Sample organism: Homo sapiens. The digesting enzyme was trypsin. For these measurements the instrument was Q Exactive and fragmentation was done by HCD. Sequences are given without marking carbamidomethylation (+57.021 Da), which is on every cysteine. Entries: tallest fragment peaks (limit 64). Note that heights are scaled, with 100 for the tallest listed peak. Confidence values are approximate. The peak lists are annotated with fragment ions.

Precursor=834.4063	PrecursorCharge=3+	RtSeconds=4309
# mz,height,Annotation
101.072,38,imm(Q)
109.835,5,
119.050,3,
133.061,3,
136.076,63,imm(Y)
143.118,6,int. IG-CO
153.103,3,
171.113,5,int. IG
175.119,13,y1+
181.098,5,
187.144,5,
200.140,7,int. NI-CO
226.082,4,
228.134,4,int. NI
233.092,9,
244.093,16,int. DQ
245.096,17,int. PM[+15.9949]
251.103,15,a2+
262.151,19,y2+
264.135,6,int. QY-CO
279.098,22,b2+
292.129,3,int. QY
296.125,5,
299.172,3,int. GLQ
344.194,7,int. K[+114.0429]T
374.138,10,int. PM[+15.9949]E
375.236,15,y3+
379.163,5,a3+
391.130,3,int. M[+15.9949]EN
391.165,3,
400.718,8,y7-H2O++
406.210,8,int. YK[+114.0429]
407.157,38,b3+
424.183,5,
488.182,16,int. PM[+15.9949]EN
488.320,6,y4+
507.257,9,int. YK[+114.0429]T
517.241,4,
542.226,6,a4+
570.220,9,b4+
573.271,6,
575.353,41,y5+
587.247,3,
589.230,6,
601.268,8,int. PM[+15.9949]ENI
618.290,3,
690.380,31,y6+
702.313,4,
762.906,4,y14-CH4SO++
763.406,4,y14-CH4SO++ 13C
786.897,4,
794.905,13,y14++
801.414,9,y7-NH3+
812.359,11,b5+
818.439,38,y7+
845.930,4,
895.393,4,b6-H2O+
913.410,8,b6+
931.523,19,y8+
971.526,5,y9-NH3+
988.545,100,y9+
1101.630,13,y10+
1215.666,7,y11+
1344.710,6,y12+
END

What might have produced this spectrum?
YDQYK[+114.0429]TPM[+15.9949]ENIGLQDSLLSR (confidence 99%)

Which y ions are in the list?
y1, y2, y3, y4, y5, y6, y7, y8, y9, y10, y11, y12 and y14.

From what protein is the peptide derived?
DNA replication licensing factor MCM3 (MCM3, P25205), residues 459 to 478.